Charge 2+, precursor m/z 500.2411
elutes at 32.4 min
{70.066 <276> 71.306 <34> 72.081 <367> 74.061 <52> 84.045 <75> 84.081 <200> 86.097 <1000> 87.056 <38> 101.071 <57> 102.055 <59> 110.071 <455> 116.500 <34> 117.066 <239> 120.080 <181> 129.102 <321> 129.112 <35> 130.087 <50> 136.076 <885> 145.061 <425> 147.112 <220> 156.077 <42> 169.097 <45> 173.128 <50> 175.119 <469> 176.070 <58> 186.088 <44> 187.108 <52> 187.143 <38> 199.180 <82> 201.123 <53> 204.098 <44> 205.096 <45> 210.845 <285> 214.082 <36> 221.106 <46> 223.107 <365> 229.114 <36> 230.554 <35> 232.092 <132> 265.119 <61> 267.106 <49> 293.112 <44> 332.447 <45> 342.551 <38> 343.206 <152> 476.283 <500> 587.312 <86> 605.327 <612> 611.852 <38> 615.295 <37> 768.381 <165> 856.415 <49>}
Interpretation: SGSYESTLR
Confidence: confident, 99%
PTMs: none
Formula: C41H66N12O17
Calculated mass: 998.4669 Da
Mass error: +0.8 ppm
Intensity explained: 56%
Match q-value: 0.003
Stretches of unproven order: S1-G2, S6-L8
Peaks accounted for:
{70.066 <276> [none] 71.306 <34> [none] 72.081 <367> [none] 74.061 <52> [Imm-T] 84.045 <75> [Imm-E-H2O] 84.081 <200> [none] 86.097 <1000> [Imm-L/I] 87.056 <38> [none] 101.071 <57> [none] 102.055 <59> [Imm-E] 110.071 <455> [none] 116.500 <34> [none] 117.066 <239> [a2+] 120.080 <181> [none] 129.102 <321> [none] 129.112 <35> [Imm-R] 130.087 <50> [none] 136.076 <885> [Imm-Y] 145.061 <425> [b2+] 147.112 <220> [none] 156.077 <42> [none] 169.097 <45> [none] 173.128 <50> [none] 175.119 <469> [y1+] 176.070 <58> [none] 186.088 <44> [none] 187.108 <52> [none] 187.143 <38> [none] 199.180 <82> [none] 201.123 <53> [none] 204.098 <44> [a3+] 205.096 <45> [none] 210.845 <285> [none] 214.082 <36> [b3-H2O+] 221.106 <46> [none] 223.107 <365> [none] 229.114 <36> [none] 230.554 <35> [none] 232.092 <132> [b3+] 265.119 <61> [int YE-CO] 267.106 <49> [none] 293.112 <44> [int YE] 332.447 <45> [none] 342.551 <38> [none] 343.206 <152> [none] 476.283 <500> [y4+] 587.312 <86> [y5-H2O+] 605.327 <612> [y5+] 611.852 <38> [none] 615.295 <37> [none] 768.381 <165> [y6+] 856.415 <49> [none]}

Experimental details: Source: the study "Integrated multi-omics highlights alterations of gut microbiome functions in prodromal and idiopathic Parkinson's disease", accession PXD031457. Recorded for this sample: organism: human gut metagenome; material: feces. Proteins were proteolysed with trypsin. Data were collected on Q Exactive HF.